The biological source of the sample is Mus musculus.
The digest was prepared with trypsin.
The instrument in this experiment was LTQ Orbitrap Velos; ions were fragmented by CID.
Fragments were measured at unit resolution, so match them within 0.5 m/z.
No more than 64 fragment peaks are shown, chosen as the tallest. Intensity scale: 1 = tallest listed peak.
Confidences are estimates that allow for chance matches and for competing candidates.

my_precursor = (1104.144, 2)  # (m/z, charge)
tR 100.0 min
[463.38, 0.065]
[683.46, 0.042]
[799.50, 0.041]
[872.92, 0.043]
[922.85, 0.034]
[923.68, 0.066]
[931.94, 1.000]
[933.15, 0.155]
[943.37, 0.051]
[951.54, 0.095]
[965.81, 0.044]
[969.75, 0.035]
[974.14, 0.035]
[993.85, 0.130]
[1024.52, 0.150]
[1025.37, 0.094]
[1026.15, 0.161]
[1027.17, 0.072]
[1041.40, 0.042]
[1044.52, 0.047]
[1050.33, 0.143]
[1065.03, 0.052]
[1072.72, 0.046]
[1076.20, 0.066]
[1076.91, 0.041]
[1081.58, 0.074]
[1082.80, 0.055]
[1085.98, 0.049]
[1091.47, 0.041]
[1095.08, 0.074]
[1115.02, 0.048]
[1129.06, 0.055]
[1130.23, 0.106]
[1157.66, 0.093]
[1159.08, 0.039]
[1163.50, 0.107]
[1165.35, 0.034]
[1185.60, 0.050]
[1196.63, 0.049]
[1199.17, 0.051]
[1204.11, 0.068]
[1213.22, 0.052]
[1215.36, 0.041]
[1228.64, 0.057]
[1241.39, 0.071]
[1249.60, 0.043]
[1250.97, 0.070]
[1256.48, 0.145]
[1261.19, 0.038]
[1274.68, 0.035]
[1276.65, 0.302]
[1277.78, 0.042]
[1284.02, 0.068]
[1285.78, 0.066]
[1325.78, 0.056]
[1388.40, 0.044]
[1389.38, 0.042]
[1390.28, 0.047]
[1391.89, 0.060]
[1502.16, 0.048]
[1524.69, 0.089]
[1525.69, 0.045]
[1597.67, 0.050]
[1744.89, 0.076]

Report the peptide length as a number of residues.
12 residues in total.

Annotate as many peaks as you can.
y2 +SK[TMT6plex] (463.38) | y5 +C[Nethylmaleimide]LF (951.54) | y6 +V (1050.33) | y7 +I (1163.50) | y8 +L (1276.65) | y9 +D (1391.89) | y11^2 +NK[TMT6plex] (931.94) | b5 (1044.52) | b6 +I (1157.66) | b7 +V (1256.48) | b9 +C[Nethylmaleimide]L (1597.67) | b10 +F (1744.89) | a7 (1228.64) | prec-H2O^2 (1095.08) | y8+i (1277.78)

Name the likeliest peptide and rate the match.
[TMT6plex]-DNK[TMT6plex]DLIVC[Nethylmaleimide]LFSK[TMT6plex] - firm

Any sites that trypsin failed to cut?
The sequence shows 1: after K3.

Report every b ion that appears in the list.
b5, b6, b7, b9 and b10.